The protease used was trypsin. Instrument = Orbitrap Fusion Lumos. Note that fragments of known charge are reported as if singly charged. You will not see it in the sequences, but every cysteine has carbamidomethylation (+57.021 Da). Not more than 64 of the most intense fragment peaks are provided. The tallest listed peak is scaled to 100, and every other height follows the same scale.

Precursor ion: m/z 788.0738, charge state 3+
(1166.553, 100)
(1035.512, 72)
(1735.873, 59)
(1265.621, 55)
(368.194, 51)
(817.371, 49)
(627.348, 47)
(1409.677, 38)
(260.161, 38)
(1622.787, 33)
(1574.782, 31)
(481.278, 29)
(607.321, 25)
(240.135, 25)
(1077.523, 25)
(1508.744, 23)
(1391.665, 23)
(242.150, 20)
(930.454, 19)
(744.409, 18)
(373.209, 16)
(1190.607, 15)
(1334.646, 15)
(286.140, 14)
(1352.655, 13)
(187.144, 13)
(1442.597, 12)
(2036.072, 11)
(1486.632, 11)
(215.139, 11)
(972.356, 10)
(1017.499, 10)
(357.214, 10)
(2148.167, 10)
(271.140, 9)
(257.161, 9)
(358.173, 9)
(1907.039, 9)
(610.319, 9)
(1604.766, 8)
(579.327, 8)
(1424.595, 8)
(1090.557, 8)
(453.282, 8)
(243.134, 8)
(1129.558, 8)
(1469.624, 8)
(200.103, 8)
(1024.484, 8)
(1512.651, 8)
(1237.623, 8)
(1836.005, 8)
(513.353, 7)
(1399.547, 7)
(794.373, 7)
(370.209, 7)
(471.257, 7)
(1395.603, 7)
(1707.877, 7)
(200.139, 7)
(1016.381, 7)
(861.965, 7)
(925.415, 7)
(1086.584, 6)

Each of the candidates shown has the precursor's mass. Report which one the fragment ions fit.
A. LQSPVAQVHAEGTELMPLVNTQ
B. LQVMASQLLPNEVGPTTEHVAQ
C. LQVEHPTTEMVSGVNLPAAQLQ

C, namely LQVEHPTTEMVSGVNLPAAQLQ.

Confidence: almost certain
Marked peaks: int. AQ (200.103), int. PAA (240.135), b2 (242.150), y2-NH3 (243.134), y2 (260.161), int. GVN (271.140), int. SGVN (358.173), int. PAAQ (368.194), y3-H2O (370.209), int. PAAQL (481.278), a5 (579.327), b5 (607.321), y6-NH3 (610.319), y6 (627.348), b9-H2O (1017.499), b9 (1035.512), b10 (1166.553), a11 (1237.623), b11 (1265.621), b12-H2O (1334.646), b12 (1352.655), b13-H2O (1391.665), b13 (1409.677), b14 (1508.744), b15-H2O (1604.766), b15 (1622.787), a16 (1707.877), b16 (1735.873)